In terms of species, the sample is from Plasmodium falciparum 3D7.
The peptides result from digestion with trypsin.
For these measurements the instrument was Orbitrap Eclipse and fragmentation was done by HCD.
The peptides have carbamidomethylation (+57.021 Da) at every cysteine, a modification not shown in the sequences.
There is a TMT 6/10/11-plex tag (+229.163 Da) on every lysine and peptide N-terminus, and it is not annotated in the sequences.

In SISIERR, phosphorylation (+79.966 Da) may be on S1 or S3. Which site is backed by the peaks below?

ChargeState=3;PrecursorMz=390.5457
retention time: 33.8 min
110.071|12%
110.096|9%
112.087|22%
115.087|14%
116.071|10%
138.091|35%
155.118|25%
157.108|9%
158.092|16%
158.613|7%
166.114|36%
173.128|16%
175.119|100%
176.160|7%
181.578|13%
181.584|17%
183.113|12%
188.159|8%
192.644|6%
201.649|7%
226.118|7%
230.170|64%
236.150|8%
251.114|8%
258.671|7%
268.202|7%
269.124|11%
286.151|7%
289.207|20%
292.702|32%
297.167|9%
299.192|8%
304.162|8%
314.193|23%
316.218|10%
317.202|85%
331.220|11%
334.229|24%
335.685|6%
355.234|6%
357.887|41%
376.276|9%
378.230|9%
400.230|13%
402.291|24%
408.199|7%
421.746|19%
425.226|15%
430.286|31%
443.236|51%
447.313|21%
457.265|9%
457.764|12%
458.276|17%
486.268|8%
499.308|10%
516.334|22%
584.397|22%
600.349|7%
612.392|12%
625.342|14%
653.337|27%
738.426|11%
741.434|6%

The modification must be on S3, not on S1, to fit b(1) at 317.202 and b(2) at 430.286. The location is S3: SIS[Phospho]IERR.

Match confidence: 99%
Peak assignments: 175.119 [y(1)], 331.220 [y(2)], 166.114 [y(2)(2+)], 317.202 [b(1)], 430.286 [b(2)], 157.108 [y(1)-18], 158.092 [y(1)-17], 314.193 [y(2)-17], 443.236 [y(3)-17], 378.230 [y(6)-98(2+)], 499.308 [b(3)-98], 612.392 [b(4)-98], 741.434 [b(5)-98], 289.207 [a(1)], 402.291 [a(2)], 357.887 [parent-98(3+)], 286.151 [int(ER)], 112.087 [immonium R-17], 230.170 [cleaved tag]